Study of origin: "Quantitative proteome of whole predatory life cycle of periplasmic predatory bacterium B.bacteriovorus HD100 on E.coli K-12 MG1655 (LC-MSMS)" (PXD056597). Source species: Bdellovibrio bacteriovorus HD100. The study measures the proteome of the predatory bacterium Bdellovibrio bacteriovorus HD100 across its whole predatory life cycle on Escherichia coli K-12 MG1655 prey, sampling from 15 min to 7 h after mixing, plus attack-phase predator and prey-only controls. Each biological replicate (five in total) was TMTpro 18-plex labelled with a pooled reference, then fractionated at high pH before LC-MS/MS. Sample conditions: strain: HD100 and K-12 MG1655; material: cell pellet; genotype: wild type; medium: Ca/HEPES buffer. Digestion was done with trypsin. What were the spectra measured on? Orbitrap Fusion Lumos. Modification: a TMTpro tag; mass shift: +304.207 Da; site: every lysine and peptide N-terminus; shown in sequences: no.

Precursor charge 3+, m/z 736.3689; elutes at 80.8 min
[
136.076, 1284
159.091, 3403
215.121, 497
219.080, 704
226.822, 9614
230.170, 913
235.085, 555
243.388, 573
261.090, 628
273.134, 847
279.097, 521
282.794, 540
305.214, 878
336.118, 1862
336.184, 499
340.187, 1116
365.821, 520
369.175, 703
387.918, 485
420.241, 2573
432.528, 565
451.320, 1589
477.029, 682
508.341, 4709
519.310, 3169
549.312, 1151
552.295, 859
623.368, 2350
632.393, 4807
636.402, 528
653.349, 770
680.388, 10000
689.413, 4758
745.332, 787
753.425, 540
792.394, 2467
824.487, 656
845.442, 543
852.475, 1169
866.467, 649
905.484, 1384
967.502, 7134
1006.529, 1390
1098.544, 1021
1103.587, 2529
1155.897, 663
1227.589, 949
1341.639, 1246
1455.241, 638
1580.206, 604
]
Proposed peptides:
1. DVLGYDMENWGDGK, 0.99
Modifications: only the fixed ones; Elemental formula: C85[13C]14H149N19[15N]4O31S; Error: -0.6 ppm; Explained intensity: 62%; Protein: Methyl-accepting chemotaxis protein (trg, Q6MJZ4); Protein's organism: Bdellovibrio bacteriovorus; Observed mass: 2206.085 Da; Residues the ladder does not order: none
Assigned peaks: 136.076 imm. Y, 159.091 imm. W, 261.090 int(ME), 279.097 int(YD), 305.214 cleaved tag, 336.118 int(GYD), 420.241 b1, 451.320 y1, 508.341 y2, 519.310 b2, 623.368 y3, 632.393 b3, 680.388 y4, 689.413 b4, 824.487 a5, 852.475 b5, 866.467 y5, 967.502 b6, 1098.544 b7, 1227.589 b8, 1341.639 b9